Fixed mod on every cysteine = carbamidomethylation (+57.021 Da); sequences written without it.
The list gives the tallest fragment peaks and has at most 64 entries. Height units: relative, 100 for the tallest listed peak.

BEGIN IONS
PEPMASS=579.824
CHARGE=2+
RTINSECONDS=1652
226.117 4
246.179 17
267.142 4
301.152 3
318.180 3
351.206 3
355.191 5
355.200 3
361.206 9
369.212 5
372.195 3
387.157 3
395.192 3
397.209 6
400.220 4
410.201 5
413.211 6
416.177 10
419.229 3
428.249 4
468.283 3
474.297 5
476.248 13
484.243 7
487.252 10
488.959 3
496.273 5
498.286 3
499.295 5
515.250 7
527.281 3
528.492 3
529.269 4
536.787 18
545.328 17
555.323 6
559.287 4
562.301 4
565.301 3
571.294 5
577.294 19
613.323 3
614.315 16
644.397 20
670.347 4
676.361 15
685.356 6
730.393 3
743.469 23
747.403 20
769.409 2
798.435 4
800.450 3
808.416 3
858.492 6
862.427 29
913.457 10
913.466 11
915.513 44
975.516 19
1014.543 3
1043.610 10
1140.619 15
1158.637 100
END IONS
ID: DKGDVVALDVK (99%)
Monoisotopic mass: 1157.6292 Da; Intensity explained: 53%; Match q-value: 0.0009; From protein: Co-chaperonin GroES (groES, B8H164); Location: 50-60; Organism: Caulobacter vibrioides; Neutral mass: 1157.633 Da; Cleavage: one end was not made by the enzyme
Peak identities:
- 226.117: b2-H2O
- 246.179: y2
- 301.152: b3
- 361.206: y3
- 400.220: int. KGDV
- 416.177: b4
- 474.297: y4
- 487.252: a5
- 515.250: b5
- 545.328: y5
- 614.315: b6
- 644.397: y6
- 685.356: b7
- 743.469: y7
- 798.435: b8
- 858.492: y8
- 913.466: b9
- 915.513: y9
- 1043.610: y10
- 1158.637: p

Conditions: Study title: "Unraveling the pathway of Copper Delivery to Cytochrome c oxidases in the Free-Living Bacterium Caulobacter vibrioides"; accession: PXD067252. Sampled organism(s): Caulobacter vibrioides NA1000. Digestion of the proteins employed trypsin. Source instrument: timsTOF Pro.